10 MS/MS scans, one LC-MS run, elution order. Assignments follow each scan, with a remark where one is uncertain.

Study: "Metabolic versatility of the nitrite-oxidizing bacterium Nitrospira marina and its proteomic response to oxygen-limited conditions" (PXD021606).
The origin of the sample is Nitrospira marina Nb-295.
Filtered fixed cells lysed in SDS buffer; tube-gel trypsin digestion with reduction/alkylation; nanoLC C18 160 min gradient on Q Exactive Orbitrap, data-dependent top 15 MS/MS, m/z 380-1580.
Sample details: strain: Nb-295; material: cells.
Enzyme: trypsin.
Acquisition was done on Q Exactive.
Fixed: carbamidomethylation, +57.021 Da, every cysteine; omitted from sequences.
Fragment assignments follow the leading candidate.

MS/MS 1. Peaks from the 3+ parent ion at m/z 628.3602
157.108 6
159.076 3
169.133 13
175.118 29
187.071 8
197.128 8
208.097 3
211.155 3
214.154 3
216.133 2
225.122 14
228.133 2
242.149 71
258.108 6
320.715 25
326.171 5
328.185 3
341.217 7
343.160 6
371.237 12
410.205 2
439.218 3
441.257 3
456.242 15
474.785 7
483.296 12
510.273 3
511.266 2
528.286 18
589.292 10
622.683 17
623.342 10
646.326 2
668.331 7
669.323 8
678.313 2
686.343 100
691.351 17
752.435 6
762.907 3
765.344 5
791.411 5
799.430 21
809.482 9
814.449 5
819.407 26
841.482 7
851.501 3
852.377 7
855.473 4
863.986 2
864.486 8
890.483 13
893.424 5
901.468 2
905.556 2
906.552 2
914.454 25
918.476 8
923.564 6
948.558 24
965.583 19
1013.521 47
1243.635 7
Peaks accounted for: 175.12 -> y1 +R, 965.58 -> y8, 483.30 -> y8^2, 814.45 -> y15^2, 863.99 -> y16^2 +V, 441.26 -> b5, 528.29 -> b6 +S, 691.35 -> b7 +Y, 819.41 -> b8 +Q, 410.21 -> b8^2, 918.48 -> b9 +V, 157.11 -> y1-18, 752.44 -> y6-17, 851.50 -> y7-17, 948.56 -> y8-17, 474.79 -> y8-17^2, 855.47 -> y16-17^2, 510.27 -> b6-18, 511.27 -> b6-17, 791.41 -> a8, 890.48 -> a9, 622.68 -> precursor-17^3
Proposed peptides:
  RVGGASYQVPVE(me)IR(me)PAR 60%
  RVGGASYQVPVEIR(me)PAR(me) 10%
Too few site-determining ions to place the modification firmly.

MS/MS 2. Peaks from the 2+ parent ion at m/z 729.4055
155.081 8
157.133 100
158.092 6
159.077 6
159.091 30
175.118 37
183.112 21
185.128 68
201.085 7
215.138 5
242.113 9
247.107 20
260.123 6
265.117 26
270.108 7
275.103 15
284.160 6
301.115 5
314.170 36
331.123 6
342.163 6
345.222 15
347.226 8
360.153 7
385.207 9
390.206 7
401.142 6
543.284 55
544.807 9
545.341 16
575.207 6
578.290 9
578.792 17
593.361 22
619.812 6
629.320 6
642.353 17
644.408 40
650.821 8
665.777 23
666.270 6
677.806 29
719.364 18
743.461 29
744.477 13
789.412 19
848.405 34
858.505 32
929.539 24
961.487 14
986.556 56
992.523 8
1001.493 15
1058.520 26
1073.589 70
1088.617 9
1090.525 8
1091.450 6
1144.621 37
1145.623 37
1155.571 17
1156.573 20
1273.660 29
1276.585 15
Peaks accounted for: none made
Proposed peptides: not identified

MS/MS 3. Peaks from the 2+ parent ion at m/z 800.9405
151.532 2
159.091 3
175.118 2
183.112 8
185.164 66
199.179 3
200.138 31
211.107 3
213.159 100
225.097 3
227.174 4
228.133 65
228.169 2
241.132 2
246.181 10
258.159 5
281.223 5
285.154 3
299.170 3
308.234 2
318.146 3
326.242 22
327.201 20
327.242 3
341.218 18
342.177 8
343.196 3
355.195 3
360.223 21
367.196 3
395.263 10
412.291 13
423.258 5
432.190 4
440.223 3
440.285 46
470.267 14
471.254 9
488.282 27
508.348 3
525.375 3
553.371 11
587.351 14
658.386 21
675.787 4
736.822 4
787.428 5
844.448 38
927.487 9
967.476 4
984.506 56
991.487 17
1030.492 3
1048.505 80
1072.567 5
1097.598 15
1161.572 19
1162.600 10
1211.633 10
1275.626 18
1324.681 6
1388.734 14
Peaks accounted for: 246.18 -> y2 +VK, 360.22 -> y3 +N, 488.28 -> y4 +Q, 1275.63 -> y12, 213.16 -> b2 +IV, 326.24 -> b3 +L, 440.29 -> b4 +N, 228.17 -> y2-18, 343.20 -> y3-17, 470.27 -> y4-18, 471.25 -> y4-17, 1097.60 -> y11-64, 1211.63 -> y12-64, 308.23 -> b3-18, 423.26 -> b4-17, 185.16 -> a2, 412.29 -> a4, 327.20 -> int. VLN, 342.18 -> int. QNV
Proposed peptides:
  IVLNVGM(ox)GEAIQNVK 90%

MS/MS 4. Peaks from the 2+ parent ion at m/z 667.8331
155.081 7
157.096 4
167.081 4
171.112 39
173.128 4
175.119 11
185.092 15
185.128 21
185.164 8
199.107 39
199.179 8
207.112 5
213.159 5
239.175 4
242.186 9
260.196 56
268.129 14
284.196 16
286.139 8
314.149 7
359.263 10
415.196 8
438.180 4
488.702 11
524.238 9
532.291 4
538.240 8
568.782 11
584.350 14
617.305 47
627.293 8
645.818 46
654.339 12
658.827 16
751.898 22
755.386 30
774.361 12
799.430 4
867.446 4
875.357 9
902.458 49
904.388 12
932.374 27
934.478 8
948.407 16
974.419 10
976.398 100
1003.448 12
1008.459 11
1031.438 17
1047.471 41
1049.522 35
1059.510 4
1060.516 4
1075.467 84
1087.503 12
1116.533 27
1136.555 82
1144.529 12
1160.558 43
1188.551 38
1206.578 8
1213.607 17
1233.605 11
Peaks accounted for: 260.20 -> y2 +IK, 359.26 -> y3 +V, 654.34 -> y6 +GSE(na), 755.39 -> y7 +T, 902.46 -> y8 +F, 1049.52 -> y9 +F, 1136.56 -> y10 +S, 568.78 -> y10^2, 1233.61 -> y11 +P, 617.31 -> y11^2, 199.11 -> b2 +TP, 286.14 -> b3 +S, 976.40 -> b9, 1075.47 -> b10 +V, 1188.55 -> b11 +I, 242.19 -> y2-18, 268.13 -> b3-18, 415.20 -> b4-18, 171.11 -> a2, 948.41 -> a9, 1047.47 -> a10, 1160.56 -> a11, 658.83 -> precursor-18^2, 157.10 -> int. PS-28, 167.08 -> int. PS-18, 185.09 -> int. PS, 185.16 -> int. VI-28, 213.16 -> int. VI
Proposed peptides:
  TPSFFTGSEVIK plus a sodium ion in place of a proton (+21.982 Da), site not determined 90%

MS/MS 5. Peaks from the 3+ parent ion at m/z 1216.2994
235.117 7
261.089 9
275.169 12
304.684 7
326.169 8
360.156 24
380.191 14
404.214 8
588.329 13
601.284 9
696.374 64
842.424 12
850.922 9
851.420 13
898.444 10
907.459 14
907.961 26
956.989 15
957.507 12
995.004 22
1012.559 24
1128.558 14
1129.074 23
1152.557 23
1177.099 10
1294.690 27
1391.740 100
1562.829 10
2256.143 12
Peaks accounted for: none made
Proposed peptides: no peptide assigned

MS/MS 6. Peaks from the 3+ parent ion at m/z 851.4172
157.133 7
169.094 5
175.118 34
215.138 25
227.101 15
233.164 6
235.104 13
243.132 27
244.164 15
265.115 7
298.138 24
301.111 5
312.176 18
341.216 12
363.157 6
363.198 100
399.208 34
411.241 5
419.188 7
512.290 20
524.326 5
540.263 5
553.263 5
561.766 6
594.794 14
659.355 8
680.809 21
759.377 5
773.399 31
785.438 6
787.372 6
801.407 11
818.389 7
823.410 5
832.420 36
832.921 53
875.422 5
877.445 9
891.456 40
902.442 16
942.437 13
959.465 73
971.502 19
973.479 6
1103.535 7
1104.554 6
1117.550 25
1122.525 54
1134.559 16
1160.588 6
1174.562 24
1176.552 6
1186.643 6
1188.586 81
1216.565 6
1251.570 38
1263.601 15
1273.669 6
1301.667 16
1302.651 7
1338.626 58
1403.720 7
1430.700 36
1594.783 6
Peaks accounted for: 175.12 -> y1 +R, 312.18 -> y2 +H, 399.21 -> y3 +S, 512.29 -> y4 +I, 659.36 -> y5 +F, 773.40 -> y6 +N, 902.44 -> y7 +E, 959.47 -> y8 +G, 1122.53 -> y9 +Y, 561.77 -> y9^2, 1251.57 -> y10 +E, 243.13 -> b2 +LE, 891.46 -> b7, 1117.55 -> b9 +PE, 1188.59 -> b10 +A, 594.79 -> b10^2, 1301.67 -> b11 +I, 1430.70 -> b12 +E, 942.44 -> y8-17, 1103.54 -> y18-17^2, 215.14 -> a2, 1160.59 -> a10, 1273.67 -> a11, 227.10 -> int. PE, 298.14 -> int. PEA, 301.11 -> int. GEN, 540.26 -> int. PEAIE
Proposed peptides:
  LESYRVE(me)PEAIEYGENFISHR 45%
  LESYR(me)VEPEAIEYGENFISHR 40%
Too few site-determining ions to place the modification firmly.

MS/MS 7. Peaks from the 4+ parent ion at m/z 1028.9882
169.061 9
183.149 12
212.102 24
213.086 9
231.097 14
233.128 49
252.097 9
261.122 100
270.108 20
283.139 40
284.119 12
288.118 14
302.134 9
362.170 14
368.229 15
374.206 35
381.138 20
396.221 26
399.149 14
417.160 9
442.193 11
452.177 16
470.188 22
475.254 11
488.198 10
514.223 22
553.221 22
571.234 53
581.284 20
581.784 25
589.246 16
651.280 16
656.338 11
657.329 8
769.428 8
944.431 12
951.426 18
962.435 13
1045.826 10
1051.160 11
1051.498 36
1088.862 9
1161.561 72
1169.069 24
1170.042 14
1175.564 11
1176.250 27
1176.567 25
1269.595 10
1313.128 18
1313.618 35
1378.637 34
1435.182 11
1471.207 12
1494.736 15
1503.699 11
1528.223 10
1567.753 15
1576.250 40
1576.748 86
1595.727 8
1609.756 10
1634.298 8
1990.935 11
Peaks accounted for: 514.22 -> y4, 651.28 -> y5 +H, 951.43 -> y8 +TAQ, 1161.56 -> y10 +PI, 581.28 -> y10^2, 1494.74 -> y13 +YGI, 1609.76 -> y14 +D, 1169.07 -> y20^2, 284.12 -> b3 +GPE, 1313.62 -> b12, 657.33 -> y12-18^2, 581.78 -> y10^2 iso1
Proposed peptides:
  GPECTPYLPNAIM(ox)TTNPYVRPDDYGIPITAQHHDDK 80%

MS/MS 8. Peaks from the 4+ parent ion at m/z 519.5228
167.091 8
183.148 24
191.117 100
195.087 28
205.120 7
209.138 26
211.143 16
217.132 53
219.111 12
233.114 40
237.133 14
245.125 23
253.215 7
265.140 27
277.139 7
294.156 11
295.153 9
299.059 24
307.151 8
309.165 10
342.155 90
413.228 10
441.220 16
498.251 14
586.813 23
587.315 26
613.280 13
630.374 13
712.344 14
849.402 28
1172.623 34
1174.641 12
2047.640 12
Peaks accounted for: 498.25 -> y4, 613.28 -> y5 +D, 712.34 -> y6 +V, 849.40 -> y7 +H, 1172.62 -> y10 +PLL, 586.81 -> y10^2, 219.11 -> b2 +AF, 191.12 -> a2, 294.16 -> int. GHV, 342.16 -> int. FGH, 441.22 -> int. FGHV, 587.32 -> y10^2 iso1
Proposed peptides:
  AFFGHVPFPLLHVDTSYK 90%

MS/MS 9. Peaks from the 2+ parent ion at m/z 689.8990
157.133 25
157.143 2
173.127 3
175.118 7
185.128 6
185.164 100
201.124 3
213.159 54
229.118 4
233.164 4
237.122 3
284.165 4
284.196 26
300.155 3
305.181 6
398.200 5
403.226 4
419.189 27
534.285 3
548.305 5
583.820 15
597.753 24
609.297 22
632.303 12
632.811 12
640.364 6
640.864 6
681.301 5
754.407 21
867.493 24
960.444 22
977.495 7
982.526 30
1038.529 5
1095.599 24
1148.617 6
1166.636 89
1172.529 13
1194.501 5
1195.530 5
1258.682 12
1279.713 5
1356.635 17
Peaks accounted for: none made
Proposed peptides: no reliable match

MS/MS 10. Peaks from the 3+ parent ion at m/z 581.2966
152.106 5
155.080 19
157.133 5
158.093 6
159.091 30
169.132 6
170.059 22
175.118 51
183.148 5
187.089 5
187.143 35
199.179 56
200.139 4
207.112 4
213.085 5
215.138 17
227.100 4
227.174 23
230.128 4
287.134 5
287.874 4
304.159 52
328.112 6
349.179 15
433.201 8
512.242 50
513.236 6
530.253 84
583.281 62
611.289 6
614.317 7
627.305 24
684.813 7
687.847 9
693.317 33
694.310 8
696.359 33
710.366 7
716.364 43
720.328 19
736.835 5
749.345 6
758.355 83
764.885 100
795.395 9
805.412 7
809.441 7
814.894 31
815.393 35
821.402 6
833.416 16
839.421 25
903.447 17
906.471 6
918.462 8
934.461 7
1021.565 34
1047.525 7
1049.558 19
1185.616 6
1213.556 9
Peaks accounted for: 175.12 -> y1 +R, 304.16 -> y2 +E, 433.20 -> y3 +E, 530.25 -> y4 +P, 693.32 -> y5 +Y, 903.45 -> y7 +PL, 684.81 -> y11^2, 758.36 -> y12^2 +F, 814.89 -> y13^2 +L, 227.17 -> b2 +IL, 839.42 -> b7, 1049.56 -> b9 +PL, 158.09 -> y1-17, 287.13 -> y2-17, 512.24 -> y4-18, 749.35 -> y12-18^2, 918.46 -> b8-18, 199.18 -> a2, 1021.57 -> a9, 187.14 -> int. LT-28, 215.14 -> int. LT, 227.10 -> int. PE, 815.39 -> y13^2 iso1
Proposed peptides:
  ILFDNLTPLYPEER, carrying a sodium ion in place of a proton (+21.982 Da) at an undetermined site 90%